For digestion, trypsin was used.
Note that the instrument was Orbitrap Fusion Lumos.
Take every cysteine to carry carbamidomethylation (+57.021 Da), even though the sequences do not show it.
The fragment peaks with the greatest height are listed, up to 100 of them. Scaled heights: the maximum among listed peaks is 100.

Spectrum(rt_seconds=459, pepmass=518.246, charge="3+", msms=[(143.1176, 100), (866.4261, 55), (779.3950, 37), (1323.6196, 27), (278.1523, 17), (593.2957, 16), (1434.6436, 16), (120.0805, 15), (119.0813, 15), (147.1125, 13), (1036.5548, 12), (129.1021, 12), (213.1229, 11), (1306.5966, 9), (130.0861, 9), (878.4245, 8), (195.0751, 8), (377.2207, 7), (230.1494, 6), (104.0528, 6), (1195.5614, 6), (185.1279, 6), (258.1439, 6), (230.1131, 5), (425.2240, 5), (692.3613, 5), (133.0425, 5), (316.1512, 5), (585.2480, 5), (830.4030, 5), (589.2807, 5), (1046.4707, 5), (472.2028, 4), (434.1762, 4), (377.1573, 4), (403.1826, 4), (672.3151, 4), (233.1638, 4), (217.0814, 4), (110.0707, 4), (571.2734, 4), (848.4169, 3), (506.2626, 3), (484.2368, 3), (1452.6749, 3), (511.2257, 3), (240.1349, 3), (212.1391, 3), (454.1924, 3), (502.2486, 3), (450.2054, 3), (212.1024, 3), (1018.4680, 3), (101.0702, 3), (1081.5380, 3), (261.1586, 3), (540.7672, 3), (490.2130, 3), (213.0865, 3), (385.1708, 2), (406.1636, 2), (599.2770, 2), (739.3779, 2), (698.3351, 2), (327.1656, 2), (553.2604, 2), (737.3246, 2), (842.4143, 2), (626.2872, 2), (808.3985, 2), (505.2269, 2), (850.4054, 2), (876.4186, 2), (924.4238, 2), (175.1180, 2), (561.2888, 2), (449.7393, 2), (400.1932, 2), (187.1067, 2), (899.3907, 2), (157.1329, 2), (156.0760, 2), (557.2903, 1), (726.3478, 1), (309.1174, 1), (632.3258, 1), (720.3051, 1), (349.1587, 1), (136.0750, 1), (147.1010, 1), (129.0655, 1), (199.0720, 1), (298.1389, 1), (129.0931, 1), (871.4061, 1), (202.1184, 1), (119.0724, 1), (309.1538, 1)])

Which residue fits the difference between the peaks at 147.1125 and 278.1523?
They sit 131.0398 apart, and that matches methionine (M) (residue mass 131.0405).

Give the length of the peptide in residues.
Residues: 12.

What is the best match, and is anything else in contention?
{"TQQDRPEICFMK": "very strong"}

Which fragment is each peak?
y10: 1323.62
y2: 278.15
y11-NH3: 1434.64
Imm-F: 120.08
y1: 147.11
y1-H2O: 129.10
y10-NH3: 1306.60
y1-NH3: 130.09
Imm-M: 104.05
y9: 1195.56
b2: 230.11
y3: 425.22
Imm-C(cam): 133.04
y4: 585.25
y9-H2O(2+): 589.28
b2-H2O: 212.10
Imm-Q: 101.07
y8(2+): 540.77
b2-NH3: 213.09
y5: 698.34
y7: 924.42
internal QDR: 400.19
b6: 726.35
a2: 202.12